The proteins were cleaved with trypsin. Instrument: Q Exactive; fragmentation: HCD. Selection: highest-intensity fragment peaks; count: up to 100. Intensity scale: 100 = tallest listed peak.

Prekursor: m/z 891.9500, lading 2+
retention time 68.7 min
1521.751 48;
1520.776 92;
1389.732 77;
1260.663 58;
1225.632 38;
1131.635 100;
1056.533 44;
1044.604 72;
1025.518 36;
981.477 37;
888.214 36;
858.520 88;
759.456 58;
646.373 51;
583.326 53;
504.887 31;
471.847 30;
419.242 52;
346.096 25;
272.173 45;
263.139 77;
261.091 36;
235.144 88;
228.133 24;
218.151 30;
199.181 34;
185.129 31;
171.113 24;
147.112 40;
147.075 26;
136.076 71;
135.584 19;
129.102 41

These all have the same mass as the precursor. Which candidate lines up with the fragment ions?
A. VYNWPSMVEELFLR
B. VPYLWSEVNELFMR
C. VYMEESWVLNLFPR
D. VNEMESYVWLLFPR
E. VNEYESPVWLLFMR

Pick C, VYMEESWVLNLFPR. How many b and y ions does each candidate match? 2 for A, 0 for B, 11 for C, 2 for D and 0 for E.

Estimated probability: 99%
Peak annotations: 1131.635 -> y9, 1520.776 -> y12, 235.144 -> a2, 858.520 -> y7, 1389.732 -> y11, 263.139 -> b2, 1044.604 -> y8, 136.076 -> Imm-Y, 759.456 -> y6, 1260.663 -> y10, 419.242 -> y3, 646.373 -> y5, 272.173 -> y2, 261.091 -> int ME